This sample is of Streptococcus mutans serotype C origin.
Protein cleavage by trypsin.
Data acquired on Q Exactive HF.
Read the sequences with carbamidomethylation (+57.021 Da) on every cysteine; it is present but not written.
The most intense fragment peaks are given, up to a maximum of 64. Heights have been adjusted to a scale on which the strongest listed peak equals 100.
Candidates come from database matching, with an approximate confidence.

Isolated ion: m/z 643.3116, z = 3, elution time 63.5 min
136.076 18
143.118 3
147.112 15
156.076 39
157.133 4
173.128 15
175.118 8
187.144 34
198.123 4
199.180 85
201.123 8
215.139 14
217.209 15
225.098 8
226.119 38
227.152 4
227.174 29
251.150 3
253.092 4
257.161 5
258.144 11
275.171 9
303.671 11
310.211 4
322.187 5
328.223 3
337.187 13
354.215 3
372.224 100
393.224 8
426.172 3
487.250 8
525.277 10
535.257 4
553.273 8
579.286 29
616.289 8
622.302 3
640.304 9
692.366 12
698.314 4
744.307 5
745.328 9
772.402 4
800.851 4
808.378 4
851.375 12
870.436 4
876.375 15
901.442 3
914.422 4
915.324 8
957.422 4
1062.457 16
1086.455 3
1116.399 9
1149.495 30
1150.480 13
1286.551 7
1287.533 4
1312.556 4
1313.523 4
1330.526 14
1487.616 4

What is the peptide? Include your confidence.
LLTINSHSWMEEDPQK, probability 0.99

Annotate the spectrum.
147.112 y1, 187.144 internal LT-CO, 198.123 internal PQ-CO, 199.180 a2, 215.139 internal LT, 225.098 internal SH, 226.119 internal PQ, 227.174 b2, 257.161 y2-H2O, 258.144 y2-NH3, 275.171 y2, 310.211 b3-H2O, 328.223 b3, 354.215 y3-H2O, 372.224 y3, 426.172 internal NSHS, 487.250 y4, 616.289 y5, 744.307 y12++, 745.328 y6, 800.851 y13++, 851.375 y14++, 876.375 y7, 1062.457 y8, 1149.495 y9, 1286.551 y10, 1487.616 y12

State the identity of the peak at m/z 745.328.
m/z 745.328 is assigned as y6, that is, the last 6 residues (EEDPQK), charge 1+.

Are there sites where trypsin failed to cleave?
It has none.